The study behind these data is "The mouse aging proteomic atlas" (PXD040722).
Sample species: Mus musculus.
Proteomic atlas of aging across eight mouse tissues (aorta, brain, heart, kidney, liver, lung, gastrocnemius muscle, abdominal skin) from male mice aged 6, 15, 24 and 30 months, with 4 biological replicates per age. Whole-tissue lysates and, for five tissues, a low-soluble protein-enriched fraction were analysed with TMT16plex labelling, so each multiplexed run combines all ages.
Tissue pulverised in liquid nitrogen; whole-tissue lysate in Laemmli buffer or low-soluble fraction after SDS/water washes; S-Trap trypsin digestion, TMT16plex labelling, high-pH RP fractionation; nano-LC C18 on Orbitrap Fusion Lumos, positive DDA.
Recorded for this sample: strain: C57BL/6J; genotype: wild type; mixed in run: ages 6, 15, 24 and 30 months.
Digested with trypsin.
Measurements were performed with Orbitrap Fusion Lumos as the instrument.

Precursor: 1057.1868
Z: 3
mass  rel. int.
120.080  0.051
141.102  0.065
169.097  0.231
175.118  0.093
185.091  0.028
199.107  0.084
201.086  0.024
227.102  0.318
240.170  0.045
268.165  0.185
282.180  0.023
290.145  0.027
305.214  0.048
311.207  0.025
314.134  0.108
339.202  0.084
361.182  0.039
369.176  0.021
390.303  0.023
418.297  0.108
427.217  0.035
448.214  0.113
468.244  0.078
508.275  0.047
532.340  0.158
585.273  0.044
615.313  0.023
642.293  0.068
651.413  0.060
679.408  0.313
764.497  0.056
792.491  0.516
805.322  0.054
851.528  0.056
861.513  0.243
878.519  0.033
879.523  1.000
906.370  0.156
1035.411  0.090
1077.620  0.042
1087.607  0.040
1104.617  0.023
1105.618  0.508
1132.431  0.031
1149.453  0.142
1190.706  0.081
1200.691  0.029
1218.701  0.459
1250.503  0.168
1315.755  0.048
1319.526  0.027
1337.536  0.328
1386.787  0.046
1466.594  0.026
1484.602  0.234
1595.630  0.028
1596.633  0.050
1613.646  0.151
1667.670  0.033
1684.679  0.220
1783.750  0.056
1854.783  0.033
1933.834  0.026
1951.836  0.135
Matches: {"(tmtpro)-LNFLSPELPAVAEFSTNETM(diox)GHSADR": "90%"}
Mods: a TMTpro tag on the N-terminus and dioxidation on M20
Mass error: +0.9 ppm
Intensity explained: 98%
Precursor neutral mass: 3168.539 Da
Interpreted peaks:
- imm. F, 120.080
- PA-CO internal, 141.102
- PA internal, 169.097
- y1+, 175.118
- SP internal, 185.091
- PE-CO internal, 199.107
- AE internal, 201.086
- PE internal, 227.102
- PAV internal, 268.165
- LPA internal, 282.180
- y2+, 290.145
- tag ion, 305.214
- SPE internal, 314.134
- PAVA internal, 339.202
- y3+, 361.182
- a1+, 390.303
- b1+, 418.297
- LSPE internal, 427.217
- y4+, 448.214
- PAVAE internal, 468.244
- PELPA internal, 508.275
- b2+, 532.340
- y5+, 585.273
- PAVAEF internal, 615.313
- y6+, 642.293
- a3+, 651.413
- b3+, 679.408
- a4+, 764.497
- b4+, 792.491
- y7+, 805.322
- a5+, 851.528
- b5-H2O+, 861.513
- b5+, 879.523
- y8+, 906.370
- y9+, 1035.411
- a7+, 1077.620
- b7-H2O+, 1087.607
- b7+, 1105.618
- y10-NH3+, 1132.431
- y10+, 1149.453
- a8+, 1190.706
- b8-H2O+, 1200.691
- b8+, 1218.701
- y11+, 1250.503
- b9+, 1315.755
- y12-H2O+, 1319.526
- y12+, 1337.536
- b10+, 1386.787
- y13-H2O+, 1466.594
- y13+, 1484.602
- y14-H2O+, 1595.630
- y14-H2O+ isotope, 1596.633
- y14+, 1613.646
- y15+, 1684.679
- y16+, 1783.750
- y17+, 1854.783
- y18-H2O+, 1933.834
- y18+, 1951.836